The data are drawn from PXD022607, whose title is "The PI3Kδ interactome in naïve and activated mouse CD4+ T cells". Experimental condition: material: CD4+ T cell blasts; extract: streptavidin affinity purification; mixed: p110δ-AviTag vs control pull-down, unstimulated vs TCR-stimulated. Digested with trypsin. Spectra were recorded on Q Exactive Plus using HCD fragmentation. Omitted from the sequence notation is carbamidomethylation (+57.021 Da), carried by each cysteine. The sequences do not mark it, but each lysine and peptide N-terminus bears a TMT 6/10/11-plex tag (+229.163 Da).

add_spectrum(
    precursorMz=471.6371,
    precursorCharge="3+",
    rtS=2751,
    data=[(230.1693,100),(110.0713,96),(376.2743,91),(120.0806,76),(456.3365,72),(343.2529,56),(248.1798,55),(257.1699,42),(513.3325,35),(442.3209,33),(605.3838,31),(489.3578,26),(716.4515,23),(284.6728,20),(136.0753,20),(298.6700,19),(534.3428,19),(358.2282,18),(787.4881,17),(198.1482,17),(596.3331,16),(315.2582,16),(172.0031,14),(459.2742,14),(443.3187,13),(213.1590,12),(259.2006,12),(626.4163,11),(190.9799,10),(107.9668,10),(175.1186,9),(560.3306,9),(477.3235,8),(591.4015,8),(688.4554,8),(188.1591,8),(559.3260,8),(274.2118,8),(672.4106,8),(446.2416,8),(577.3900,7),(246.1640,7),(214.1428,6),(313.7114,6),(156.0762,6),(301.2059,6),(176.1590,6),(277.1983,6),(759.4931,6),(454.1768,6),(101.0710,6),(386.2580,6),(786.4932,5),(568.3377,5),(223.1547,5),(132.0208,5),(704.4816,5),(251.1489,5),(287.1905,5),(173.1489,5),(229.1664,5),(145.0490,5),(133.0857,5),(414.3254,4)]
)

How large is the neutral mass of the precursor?
A neutral mass of 1411.889 Da follows from (m/z − 1.00728) × 3.

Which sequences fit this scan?
LLPYALHK [confident]

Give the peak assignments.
{"110.0713": "imm. H", "136.0753": "imm. Y", "223.1547": "internal LH-CO", "230.1693": "whole tag", "251.1489": "internal LH", "257.1699": "y2 2+", "313.7114": "y3 2+", "315.2582": "a1", "343.2529": "b1", "376.2743": "y1", "456.3365": "b2", "513.3325": "y2", "626.4163": "y3", "688.4554": "a4", "716.4515": "b4", "759.4931": "a5", "787.4881": "b5"}

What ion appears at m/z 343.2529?
The ion at m/z 343.2529 is b1, corresponding to the first residue (L), charge 1+.

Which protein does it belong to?
Muskelin (Mkln1, O89050), residues 15 to 22.

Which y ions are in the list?
y1, y2 and y3.